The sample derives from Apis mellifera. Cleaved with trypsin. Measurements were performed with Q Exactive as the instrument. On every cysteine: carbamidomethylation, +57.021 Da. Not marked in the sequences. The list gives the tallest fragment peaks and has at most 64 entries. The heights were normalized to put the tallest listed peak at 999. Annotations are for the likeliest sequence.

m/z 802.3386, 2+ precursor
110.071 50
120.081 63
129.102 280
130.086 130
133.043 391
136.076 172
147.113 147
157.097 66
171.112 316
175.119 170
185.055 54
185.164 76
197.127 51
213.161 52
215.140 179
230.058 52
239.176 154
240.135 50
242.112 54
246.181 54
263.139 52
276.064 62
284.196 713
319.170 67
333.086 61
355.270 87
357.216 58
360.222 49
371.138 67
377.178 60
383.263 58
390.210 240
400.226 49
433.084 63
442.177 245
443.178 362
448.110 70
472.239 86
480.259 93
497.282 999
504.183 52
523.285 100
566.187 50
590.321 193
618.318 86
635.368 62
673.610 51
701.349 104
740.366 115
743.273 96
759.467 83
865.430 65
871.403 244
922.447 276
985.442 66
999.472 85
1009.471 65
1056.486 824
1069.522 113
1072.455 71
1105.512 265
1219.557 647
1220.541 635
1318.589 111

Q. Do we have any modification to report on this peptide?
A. None to report.

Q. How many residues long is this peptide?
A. Length: 14 residues.

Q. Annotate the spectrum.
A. {"y(1)+": 147.11, "y(2)+": 246.18, "y(3)+": 360.22, "y(4)+": 523.29, "y(7)+": 865.43, "y(8)+": 922.45, "y(9)+": 1069.52, "b(2)+": 276.06, "b(3)+": 333.09, "b(4)+": 448.11, "y(1)-H2O+": 129.10, "y(1)-NH3+": 130.09, "a(1)+": 133.04, "imm. F": 120.08, "imm. Y": 136.08}

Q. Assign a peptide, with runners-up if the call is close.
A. CDGDSFGNDIYNVK
Probability: 0.99
Another precursor seems to contribute: VALVYGQMNEPPGAR (2+, m/z 801.41): b(2)+ 171.11, y(1)+ 175.12, b(3)+ 284.20, b(4)+ 383.26, y(4)+ 400.23, y(5)+ 497.28, y(7)+ 740.37, y(8)+ 871.40, y(10)+ 1056.49